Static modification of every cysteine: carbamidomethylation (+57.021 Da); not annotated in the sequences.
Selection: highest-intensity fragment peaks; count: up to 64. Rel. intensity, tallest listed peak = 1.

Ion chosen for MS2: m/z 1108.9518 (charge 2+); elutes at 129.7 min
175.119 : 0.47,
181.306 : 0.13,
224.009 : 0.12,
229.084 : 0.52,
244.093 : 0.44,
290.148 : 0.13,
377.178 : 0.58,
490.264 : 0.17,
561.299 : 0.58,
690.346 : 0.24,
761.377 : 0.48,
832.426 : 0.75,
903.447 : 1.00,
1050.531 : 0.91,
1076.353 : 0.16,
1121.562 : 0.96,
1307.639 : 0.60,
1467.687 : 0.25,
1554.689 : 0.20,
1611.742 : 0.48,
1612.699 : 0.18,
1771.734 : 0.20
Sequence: DQSDCGSCWAFAAAEAISDR (confidence 99%)
Formula: C90H133N27O35S2
Theoretical neutral mass: 2215.8899 Da
Precursor error: -0.4 ppm
Observed mass: 2215.889 Da
Order not fixed by the main ion series: D1-Q2, S3-D4
Interpreted peaks:
- 175.119: y(1)
- 244.093: b(2)
- 290.148: y(2)
- 377.178: y(3)
- 490.264: y(4)
- 561.299: y(5)
- 690.346: y(6)
- 761.377: y(7)
- 832.426: y(8)
- 903.447: y(9)
- 1050.531: y(10)
- 1121.562: y(11)
- 1307.639: y(12)
- 1467.687: y(13)
- 1554.689: y(14)
- 1611.742: y(15)
- 1771.734: y(16)

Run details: Sample organism: Caenorhabditis elegans. Enzyme used for proteolysis: trypsin. Spectra from Q Exactive HF, fragmentation method HCD.